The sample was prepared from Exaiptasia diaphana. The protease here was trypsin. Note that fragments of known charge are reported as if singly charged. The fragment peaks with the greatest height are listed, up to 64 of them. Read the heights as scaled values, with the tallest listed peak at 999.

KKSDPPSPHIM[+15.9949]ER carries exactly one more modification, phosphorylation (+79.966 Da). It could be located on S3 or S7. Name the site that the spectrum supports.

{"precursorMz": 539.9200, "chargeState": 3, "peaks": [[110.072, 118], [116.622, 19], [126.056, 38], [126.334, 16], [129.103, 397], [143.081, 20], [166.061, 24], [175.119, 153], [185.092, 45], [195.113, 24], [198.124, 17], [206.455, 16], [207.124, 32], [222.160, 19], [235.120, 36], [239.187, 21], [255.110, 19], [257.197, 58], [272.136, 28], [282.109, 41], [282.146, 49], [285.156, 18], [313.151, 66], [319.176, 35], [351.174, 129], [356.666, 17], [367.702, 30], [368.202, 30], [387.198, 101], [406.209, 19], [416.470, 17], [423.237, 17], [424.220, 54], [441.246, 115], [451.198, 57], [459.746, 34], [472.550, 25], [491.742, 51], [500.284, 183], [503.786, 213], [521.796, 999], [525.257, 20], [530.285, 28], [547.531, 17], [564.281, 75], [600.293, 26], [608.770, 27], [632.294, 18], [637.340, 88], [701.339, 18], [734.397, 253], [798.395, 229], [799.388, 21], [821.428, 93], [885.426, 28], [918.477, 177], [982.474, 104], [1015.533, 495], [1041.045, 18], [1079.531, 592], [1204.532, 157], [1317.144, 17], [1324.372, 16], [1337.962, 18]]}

The modification is assigned to S3: KKS[+79.9663]DPPSPHIM[+15.9949]ER. Ion(s) y8^2 at 491.742, y8 at 982.474 and y9 at 1079.531: match for S3, no match for S7.

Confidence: almost certain
What each peak is:
immonium H 110.072
b2^2 129.103
y1 175.119
b2-H2O 239.187
b2 257.197
int(PPS) 282.146
y5-CH4SO^2 319.176
y5^2 351.174
y3-CH4SO 387.198
b4-H3PO4 441.246
y3 451.198
y8-CH4SO^2 459.746
y8^2 491.742
y4-CH4SO 500.284
y4 564.281
y11-H3PO4^2 632.294
y5-CH4SO 637.340
y5 701.339
y6-CH4SO 734.397
y6 798.395
y7-CH4SO 821.428
y7 885.426
y8-CH4SO 918.477
y8 982.474
y9-CH4SO 1015.533
y9 1079.531